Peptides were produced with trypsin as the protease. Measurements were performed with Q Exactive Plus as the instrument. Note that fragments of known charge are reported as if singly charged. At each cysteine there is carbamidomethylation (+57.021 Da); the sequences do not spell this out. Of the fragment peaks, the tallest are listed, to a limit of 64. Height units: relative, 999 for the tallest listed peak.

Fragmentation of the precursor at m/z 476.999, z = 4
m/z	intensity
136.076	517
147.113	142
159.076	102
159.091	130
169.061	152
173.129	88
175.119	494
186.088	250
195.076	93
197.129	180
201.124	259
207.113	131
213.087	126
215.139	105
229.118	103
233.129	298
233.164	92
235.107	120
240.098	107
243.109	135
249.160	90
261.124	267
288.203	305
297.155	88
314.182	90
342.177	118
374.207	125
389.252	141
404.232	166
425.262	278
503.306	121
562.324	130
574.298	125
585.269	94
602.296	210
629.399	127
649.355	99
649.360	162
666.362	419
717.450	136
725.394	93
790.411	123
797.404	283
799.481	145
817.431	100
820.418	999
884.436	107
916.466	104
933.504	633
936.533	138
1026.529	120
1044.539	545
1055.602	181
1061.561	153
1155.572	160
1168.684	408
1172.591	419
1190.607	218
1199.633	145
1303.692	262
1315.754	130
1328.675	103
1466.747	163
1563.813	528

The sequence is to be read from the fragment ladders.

Precursor (4+) at m/z 476.999: neutral mass 1903.967 Da.

y fragments, read from the C-terminus, starting with one water and one proton (19.018):
y1 175.119: +156.101 = R
y2 288.203: +113.084 = L/I
y3 425.262: +137.059 = H
y4 562.324: +137.062 = H
y5 649.355: +87.031 = S
y7 820.418: +171.063 = a gap that may be G + N (this step gives no order)
y8 933.504: +113.086 = L/I
y9 1061.561: +128.057 = Q
y10 1190.607: +129.046 = E
y11 1303.692: +113.085 = L/I
y12 1466.747: +163.055 = Y
y13 1563.813: +97.066 = P
Beyond the last y ion, up to the whole peptide (MH+): 341.16 = residues not identified by this step

b ions in order from the N-terminus, measured from a proton (1.007):
b2 186.088: +185.081 = a gap that may be A + N, or G + Q (this step gives no order)
b3 243.109: +57.021 = G
b4 342.177: +99.068 = V
b6 602.296: +260.119 = a gap that may be L/I + M(+15.99), or P + Y (this step gives no order)

These steps get as far as (185.081 Da)GVPYLEQL(171.063 Da)SHHLR, leaving the gaps open. Mass does not tell L from I, so L stands for either.

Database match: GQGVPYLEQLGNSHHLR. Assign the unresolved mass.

- GQ: calculated 185.080, observed 185.081
- GN: calculated 171.064, observed 171.063
Whole peptide: calculated 1903.965 Da, measured 1903.967.

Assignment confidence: 0.99
Annotation: immonium Y 136.076 | b2-NH3+ 169.061 | y1+ 175.119 | b2+ 186.088 | int VP 197.129 | int PY-CO 233.129 | b3+ 243.109 | int PY 261.124 | y2+ 288.203 | a4+ 314.182 | b4+ 342.177 | int PYL 374.207 | y3+ 425.262 | y4+ 562.324 | a6+ 574.298 | b6-NH3+ 585.269 | b6+ 602.296 | y5+ 649.355 | y7+ 820.418 | y8+ 933.504 | y9-NH3+ 1044.539 | y9+ 1061.561 | y10-H2O+ 1172.591 | y10+ 1190.607 | y11+ 1303.692 | y12+ 1466.747 | y13+ 1563.813